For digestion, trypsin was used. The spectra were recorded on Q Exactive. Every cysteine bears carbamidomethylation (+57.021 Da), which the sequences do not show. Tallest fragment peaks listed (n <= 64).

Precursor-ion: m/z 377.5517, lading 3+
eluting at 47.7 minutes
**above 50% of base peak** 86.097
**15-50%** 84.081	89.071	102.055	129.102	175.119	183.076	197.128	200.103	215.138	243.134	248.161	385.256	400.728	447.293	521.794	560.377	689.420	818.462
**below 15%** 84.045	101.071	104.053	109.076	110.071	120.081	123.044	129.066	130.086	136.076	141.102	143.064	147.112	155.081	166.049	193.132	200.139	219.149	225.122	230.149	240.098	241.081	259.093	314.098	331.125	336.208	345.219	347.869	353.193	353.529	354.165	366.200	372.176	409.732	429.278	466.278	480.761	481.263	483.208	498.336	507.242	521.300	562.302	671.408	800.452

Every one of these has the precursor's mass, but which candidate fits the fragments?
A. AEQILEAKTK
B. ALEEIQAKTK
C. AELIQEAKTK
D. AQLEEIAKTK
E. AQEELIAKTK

Answer: D (AQLEEIAKTK). The number of matched b and y ions is 5 for A, 3 for B, 3 for C, 9 for D and 6 for E.

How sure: confident
Marked peaks:
- immonium E-H2O, 84.045
- immonium K-NH3, 84.081
- immonium L/I, 86.097
- immonium Q, 101.071
- immonium E, 102.055
- y1-H2O, 129.102
- y1-NH3, 130.086
- y1, 147.112
- b2-NH3, 183.076
- b2, 200.103
- int AK, 200.139
- int LE-CO, 215.138
- int LE-H2O, 225.122
- y2-H2O, 230.149
- int EE-H2O, 241.081
- int LE, 243.134
- y2, 248.161
- int EE, 259.093
- y6-H2O++, 336.208
- int LEE-H2O, 354.165
- int LEE, 372.176
- y7-H2O++, 400.728
- y7++, 409.732
- y4-H2O, 429.278
- y4, 447.293
- y8++, 466.278
- y9-H2O++, 521.300
- y9-NH3++, 521.794
- y5, 560.377
- y6-H2O, 671.408
- y6, 689.420
- y7-H2O, 800.452
- y7, 818.462